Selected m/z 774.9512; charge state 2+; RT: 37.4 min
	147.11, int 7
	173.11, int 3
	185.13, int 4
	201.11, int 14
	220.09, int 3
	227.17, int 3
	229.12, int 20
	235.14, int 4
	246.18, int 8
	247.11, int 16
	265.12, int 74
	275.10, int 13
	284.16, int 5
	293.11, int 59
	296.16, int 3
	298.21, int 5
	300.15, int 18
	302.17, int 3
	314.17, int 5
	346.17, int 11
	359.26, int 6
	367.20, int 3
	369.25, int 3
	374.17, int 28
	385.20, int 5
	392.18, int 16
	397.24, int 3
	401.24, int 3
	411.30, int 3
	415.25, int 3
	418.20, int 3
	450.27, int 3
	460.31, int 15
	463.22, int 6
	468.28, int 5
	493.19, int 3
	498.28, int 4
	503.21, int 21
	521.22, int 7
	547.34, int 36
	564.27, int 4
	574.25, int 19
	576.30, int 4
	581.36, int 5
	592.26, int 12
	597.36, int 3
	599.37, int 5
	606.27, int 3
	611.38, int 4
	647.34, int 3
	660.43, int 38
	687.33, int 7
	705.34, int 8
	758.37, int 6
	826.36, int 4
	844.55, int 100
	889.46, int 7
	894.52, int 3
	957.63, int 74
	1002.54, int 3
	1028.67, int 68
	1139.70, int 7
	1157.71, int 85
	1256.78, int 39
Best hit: EYVEALALLSTLVK, firm, 99%
Mods: none | Formula: C72H121N15O22 | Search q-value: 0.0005
Marked peaks:
y1: 147.11
y2: 246.18
y3: 359.26
y4: 460.31
y5: 547.34
y6: 660.43
y8: 844.55
y9: 957.63
y10: 1028.67
y11: 1157.71
y12: 1256.78
b2: 293.11
b3: 392.18
b4: 521.22
b5: 592.26
b6: 705.34
b8: 889.46
b9: 1002.54
y11-H2O: 1139.70
b2-H2O: 275.10
b3-H2O: 374.17
b4-H2O: 503.21
b5-H2O: 574.25
b6-H2O: 687.33
b7-H2O: 758.37
a2: 265.12
a5: 564.27
internal AL: 185.13
internal LL: 227.17
internal VE: 229.12
internal LST-H2O: 284.16
internal EAL-H2O: 296.16
internal LAL: 298.21
internal VEA: 300.15
internal LST: 302.17
internal EAL: 314.17
internal ALAL: 369.25
internal EALA: 385.20
internal STLV: 401.24
internal LALL: 411.30
internal LLST: 415.25
internal YVEA: 463.22

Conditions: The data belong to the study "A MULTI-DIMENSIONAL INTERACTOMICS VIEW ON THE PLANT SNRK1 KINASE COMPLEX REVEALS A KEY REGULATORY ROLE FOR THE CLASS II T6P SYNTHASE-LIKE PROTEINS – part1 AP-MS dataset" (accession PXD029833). Organism of origin: Arabidopsis thaliana. Enzyme used for proteolysis: trypsin.